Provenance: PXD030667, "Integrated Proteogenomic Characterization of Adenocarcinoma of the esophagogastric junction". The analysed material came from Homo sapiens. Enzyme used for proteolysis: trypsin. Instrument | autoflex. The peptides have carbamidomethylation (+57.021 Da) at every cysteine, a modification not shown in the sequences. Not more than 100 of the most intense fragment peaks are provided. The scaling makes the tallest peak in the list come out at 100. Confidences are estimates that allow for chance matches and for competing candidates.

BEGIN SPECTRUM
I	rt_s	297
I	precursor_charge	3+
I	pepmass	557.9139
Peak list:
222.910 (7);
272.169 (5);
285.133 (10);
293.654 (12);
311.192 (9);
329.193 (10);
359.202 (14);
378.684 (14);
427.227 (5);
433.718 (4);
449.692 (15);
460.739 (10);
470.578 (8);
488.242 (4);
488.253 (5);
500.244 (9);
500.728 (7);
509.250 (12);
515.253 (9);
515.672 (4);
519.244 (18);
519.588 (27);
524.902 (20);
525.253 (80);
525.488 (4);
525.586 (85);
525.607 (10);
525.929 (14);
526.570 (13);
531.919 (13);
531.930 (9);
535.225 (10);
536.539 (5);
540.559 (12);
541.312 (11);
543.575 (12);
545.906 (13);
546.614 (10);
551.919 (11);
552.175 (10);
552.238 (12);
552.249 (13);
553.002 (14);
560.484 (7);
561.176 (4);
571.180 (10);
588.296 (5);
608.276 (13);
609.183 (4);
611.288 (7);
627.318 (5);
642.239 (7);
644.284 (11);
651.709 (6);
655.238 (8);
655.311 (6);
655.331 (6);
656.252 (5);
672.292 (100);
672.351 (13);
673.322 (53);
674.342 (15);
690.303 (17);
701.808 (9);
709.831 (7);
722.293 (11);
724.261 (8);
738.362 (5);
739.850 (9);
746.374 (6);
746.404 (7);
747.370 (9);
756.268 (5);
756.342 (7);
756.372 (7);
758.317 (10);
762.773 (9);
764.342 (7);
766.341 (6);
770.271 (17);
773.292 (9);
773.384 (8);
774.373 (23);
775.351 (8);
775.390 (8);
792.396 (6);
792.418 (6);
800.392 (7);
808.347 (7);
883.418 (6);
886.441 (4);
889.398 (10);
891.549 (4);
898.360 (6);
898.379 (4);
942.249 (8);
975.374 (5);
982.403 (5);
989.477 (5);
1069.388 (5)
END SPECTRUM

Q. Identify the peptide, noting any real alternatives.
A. RPSSSASTKDS[Phospho]ESPR
Est. probability: 0.98

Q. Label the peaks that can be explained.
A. {"y6-H3PO4": 672.292, "parent-H3PO4+++ isotope": 525.586, "parent-H3PO4+++": 525.253, "b7": 673.322, "b8": 774.373, "y6": 770.271, "y7++": 449.692, "y3": 359.202, "b8-H2O++": 378.684, "parent-H2O+++ isotope": 552.249, "b12-H3PO4++": 608.276, "b6++": 293.654, "parent-NH3+++": 552.238, "b10++": 509.250, "parent-H2O+++": 551.919, "b6-NH3++": 285.133, "y14++": 758.317, "b5": 515.253, "b10-H2O++": 500.244, "y5": 655.238, "b8-H2O": 756.372, "y7-H3PO4": 800.392, "y7": 898.360, "a8": 746.374, "b7-H2O": 655.311, "y2": 272.169, "y8-NH3": 982.403, "y4": 488.242}

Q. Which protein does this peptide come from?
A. Sorbin and SH3 domain-containing protein 1 (SORBS1, Q9BX66), residues 701 to 715.